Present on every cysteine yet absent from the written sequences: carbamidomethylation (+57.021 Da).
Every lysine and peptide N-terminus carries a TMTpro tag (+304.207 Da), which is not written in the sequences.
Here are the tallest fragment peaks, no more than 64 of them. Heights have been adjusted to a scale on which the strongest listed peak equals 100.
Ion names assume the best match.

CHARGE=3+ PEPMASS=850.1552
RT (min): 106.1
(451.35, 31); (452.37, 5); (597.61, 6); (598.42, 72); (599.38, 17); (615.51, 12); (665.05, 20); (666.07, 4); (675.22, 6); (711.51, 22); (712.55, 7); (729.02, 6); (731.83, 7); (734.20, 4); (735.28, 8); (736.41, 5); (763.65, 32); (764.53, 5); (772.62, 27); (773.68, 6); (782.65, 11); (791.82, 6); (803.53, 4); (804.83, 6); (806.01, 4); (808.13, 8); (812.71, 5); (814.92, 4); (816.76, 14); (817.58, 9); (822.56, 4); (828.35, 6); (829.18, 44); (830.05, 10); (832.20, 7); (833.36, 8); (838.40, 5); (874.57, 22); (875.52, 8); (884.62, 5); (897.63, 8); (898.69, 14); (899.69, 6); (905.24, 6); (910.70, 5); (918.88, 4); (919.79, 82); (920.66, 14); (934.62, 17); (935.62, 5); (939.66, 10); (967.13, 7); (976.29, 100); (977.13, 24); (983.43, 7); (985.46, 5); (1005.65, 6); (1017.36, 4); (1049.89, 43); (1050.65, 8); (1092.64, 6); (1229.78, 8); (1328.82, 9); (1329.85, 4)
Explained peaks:
| m/z | ion |
|---|---|
| 451.35 | y1+ |
| 452.37 | y1+ M+1 |
| 598.42 | y2+ |
| 599.38 | y2+ M+1 |
| 615.51 | b9++ |
| 665.05 | b10++ |
| 711.51 | y3+ |
| 712.55 | y3+ M+1 |
| 729.02 | b11++ |
| 763.65 | b12-H2O++ |
| 772.62 | b12++ |
| 803.53 | b5+ |
| 808.13 | y11++ |
| 829.18 | b13-H2O++ |
| 874.57 | y4+ |
| 875.52 | y4+ M+1 |
| 919.79 | b14++ |
| 934.62 | b6+ |
| 935.62 | b6+ M+1 |
| 976.29 | b15++ |
| 1005.65 | y5+ |
| 1049.89 | b16++ |
| 1092.64 | y6+ |
| 1229.78 | b9+ |
| 1328.82 | b10+ |
| 1329.85 | b10+ M+1 |
Candidates: {"SLGLQMPVVVQSMYIFK": "high, 99%"}
Precursor mass error: -0.6 ppm
Bond coverage: 10 of 16
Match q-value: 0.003
Observed mass: 2547.444 Da

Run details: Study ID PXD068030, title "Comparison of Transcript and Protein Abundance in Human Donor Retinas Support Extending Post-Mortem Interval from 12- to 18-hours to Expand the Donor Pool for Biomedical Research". Origin (species): Homo sapiens. Recorded for this sample: material: retina (macular punch inferior to fovea); mixed in multiplex: post-mortem interval 12 h and 18 h, 7 donors; fraction: high pH fraction 40% acetonitrile. Proteins were proteolysed with trypsin. Mass spectrometer Orbitrap Eclipse, fragmentation CID. The fragment scans are low resolution (about ±0.5 m/z).